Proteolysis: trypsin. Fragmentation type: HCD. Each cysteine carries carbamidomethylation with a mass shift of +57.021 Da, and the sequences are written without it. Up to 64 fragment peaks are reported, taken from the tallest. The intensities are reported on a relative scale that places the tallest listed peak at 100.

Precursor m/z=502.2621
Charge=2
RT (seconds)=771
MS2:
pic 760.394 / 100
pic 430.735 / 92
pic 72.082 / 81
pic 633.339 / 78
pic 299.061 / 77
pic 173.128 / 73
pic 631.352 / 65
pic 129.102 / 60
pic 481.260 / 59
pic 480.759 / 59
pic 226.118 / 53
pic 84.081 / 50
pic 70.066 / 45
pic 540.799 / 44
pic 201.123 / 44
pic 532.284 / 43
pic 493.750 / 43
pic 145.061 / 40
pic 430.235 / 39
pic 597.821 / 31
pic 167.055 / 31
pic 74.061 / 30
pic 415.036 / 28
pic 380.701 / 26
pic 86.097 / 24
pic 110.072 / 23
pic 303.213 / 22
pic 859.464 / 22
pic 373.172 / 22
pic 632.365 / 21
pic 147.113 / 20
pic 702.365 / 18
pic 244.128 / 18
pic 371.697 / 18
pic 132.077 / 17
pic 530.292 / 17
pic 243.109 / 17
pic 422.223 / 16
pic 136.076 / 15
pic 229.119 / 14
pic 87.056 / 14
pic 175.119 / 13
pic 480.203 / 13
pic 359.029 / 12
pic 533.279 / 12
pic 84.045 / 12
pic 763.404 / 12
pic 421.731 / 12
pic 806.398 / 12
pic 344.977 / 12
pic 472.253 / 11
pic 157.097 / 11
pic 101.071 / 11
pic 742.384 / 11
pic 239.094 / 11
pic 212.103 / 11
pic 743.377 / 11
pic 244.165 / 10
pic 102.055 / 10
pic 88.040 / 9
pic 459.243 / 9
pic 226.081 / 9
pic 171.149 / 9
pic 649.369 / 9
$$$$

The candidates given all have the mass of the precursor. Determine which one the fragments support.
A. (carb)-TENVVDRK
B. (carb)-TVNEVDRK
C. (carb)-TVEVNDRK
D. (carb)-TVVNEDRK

Choice C, (carb)-TVEVNDRK. Matches (b and y ions) = 5 for A, 8 for B, 11 for C and 8 for D.

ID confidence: high
Fragment annotation:
72.082,immonium V
74.061,immonium T
84.045,immonium E-H2O
84.081,immonium K-NH3
87.056,immonium N
88.040,immonium D
102.055,immonium E
129.102,y1-H2O
145.061,b1
147.113,y1
226.118,b2-H2O
244.128,b2
303.213,y2
371.697,y6-H2O++
373.172,b3
380.701,y6++
430.235,y7++
493.750,precursor-NH3++
532.284,y4
631.352,y5
742.384,y6-H2O
760.394,y6
859.464,y7